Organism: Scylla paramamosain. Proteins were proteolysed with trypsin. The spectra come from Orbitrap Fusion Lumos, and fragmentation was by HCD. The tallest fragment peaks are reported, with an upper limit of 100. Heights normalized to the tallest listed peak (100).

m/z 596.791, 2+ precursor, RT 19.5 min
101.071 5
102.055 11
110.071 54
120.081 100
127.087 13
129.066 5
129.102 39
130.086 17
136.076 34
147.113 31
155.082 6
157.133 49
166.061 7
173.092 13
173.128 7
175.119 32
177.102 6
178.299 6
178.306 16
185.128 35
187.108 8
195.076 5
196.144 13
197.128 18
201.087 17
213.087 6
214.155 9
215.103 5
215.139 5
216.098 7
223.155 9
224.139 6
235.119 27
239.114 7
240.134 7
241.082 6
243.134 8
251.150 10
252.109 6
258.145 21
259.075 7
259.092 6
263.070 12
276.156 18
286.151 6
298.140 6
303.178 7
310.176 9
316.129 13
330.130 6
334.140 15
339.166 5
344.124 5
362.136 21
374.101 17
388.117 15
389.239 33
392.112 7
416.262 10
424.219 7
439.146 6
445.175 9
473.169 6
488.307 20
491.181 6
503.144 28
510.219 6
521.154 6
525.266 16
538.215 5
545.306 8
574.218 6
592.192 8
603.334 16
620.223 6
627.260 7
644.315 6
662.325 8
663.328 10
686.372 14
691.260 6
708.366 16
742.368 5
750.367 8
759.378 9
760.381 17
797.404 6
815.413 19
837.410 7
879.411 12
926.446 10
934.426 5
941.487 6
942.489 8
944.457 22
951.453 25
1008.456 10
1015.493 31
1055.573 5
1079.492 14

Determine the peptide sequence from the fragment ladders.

The neutral mass of the precursor (m/z 596.791, 2+) is 1191.567 Da.

In the y series, reading runs from the C-terminus and begins at water plus a proton (19.018):
y1 147.113: +128.095 = K
y2 276.156: +129.043 = E
y3 389.239: +113.083 = L/I
y4 488.307: +99.068 = V
y5 603.334: +115.027 = D
y6 750.367: +147.033 = M(+15.99)
y7 879.411: +129.044 = E
y8 1008.456: +129.045 = E
y9 1079.492: +71.036 = A
Spacing between the final y ion and MH+: 113.08 = L/I

The match is the peptide IAEEM[+15.9949]DVLEK. Its calculated mass is 1191.569 Da. The ladders do not distinguish L from I.

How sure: confident
Fragment matches:
- immonium E, 102.055
- y1-H2O, 129.102
- y1-NH3, 130.086
- y1, 147.113
- a2, 157.133
- b2, 185.128
- y2-H2O, 258.145
- y2, 276.156
- internal-AEE, 330.130
- internal-M[+15.9949]DV, 362.136
- internal-EM[+15.9949]D-H2O, 374.101
- y3, 389.239
- internal-EM[+15.9949]D, 392.112
- y4, 488.307
- internal-EM[+15.9949]DV, 491.181
- internal-EEM[+15.9949]D, 521.154
- y5, 603.334
- y6-CH4SO, 686.372
- y6, 750.367
- y7-CH4SO, 815.413
- y7, 879.411
- y8-CH4SO, 944.457
- y8, 1008.456
- y9-CH4SO, 1015.493
- y9, 1079.492
Further peaks fit a co-eluting peptide: QLNEYEIQR (2+), giving y1 175.119, y2 303.178, y3 416.262, y4 545.306, y5 708.366, y6 837.410, y7 951.453